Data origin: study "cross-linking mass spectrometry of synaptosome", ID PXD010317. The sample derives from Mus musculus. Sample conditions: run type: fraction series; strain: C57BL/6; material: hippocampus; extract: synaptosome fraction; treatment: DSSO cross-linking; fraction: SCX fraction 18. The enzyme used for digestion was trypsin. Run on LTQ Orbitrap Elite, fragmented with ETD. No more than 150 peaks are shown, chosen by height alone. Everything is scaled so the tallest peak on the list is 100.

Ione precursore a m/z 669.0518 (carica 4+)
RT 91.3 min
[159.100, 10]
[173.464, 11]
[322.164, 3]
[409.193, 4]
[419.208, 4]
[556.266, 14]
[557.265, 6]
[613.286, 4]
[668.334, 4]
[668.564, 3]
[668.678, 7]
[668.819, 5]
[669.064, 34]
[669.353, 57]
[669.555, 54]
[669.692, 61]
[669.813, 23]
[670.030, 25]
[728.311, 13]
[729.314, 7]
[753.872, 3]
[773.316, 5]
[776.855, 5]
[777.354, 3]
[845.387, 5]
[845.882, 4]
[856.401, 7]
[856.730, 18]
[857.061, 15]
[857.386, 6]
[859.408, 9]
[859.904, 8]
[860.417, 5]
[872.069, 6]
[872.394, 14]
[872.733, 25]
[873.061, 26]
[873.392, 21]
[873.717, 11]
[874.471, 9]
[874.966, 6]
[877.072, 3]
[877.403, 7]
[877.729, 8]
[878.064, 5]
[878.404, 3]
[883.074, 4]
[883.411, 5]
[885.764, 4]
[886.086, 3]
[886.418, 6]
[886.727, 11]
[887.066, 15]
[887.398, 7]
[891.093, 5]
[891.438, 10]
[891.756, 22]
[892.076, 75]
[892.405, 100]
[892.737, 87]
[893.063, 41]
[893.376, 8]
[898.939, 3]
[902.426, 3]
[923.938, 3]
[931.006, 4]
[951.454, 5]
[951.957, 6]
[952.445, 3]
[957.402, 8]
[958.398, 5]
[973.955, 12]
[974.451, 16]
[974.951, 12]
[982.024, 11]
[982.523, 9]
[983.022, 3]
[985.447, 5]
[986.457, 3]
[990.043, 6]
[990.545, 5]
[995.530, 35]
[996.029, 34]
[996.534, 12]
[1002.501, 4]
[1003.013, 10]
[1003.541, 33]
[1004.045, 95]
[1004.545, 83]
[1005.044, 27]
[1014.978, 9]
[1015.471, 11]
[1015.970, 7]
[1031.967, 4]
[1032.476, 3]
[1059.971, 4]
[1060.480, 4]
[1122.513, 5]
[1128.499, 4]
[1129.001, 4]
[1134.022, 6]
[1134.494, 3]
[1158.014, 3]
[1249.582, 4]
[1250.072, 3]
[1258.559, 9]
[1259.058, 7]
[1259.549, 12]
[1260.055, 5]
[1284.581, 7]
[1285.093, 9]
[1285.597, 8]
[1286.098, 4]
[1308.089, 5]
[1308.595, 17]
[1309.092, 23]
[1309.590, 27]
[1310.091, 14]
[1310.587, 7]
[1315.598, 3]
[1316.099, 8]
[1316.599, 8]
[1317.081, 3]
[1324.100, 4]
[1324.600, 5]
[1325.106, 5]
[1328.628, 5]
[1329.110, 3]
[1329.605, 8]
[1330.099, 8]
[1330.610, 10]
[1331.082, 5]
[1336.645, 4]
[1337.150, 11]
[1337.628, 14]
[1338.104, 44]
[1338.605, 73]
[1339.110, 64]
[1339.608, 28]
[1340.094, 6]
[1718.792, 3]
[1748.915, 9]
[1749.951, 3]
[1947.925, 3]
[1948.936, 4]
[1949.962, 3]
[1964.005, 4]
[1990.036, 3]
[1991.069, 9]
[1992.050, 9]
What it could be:
1. C(cam)LAGHC(cam)GSPDPIVNGHISGDGFSYR: near certain, 99%
Backbone bonds with an ion: 12 of 24; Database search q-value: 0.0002; From protein: CUB and sushi domain-containing protein 1 (Csmd1, Q923L3); Species: Mus musculus; Measured neutral mass: 2672.178 Da
Annotation:
1309.590  y12
159.100  z1 +R
322.164  z2 +Y
409.193  z3 +S
613.286  z5 +GF
728.311  z6 +D
985.447  z9 +ISG
1122.513  z10 +H
859.408  z16++
951.454  z18++ +SP
1128.499  z21++ +HC(cam)G
419.208  c4
556.266  c5 +H
773.316  c7 +C(cam)G
957.402  c9 +SP
776.855  c15++
845.387  c16++ +H
973.955  c19++ +ISG
1059.971  c21++ +DG
1258.559  c24++ +FSY
986.457  z9+H
557.265  c5 13C
729.314  z6 13C
777.354  c15++ 13C
845.882  c16++ 13C
859.904  z16++ 13C
951.957  z18++ 13C
958.398  c9 13C
974.451  c19++ 13C
974.951  c19++ 13C2
1060.480  c21++ 13C
1129.001  z21++ 13C
1259.058  c24++ 13C
1259.549  c24++ 13C2
1260.055  c24++ 13C3
1310.587  y12 13C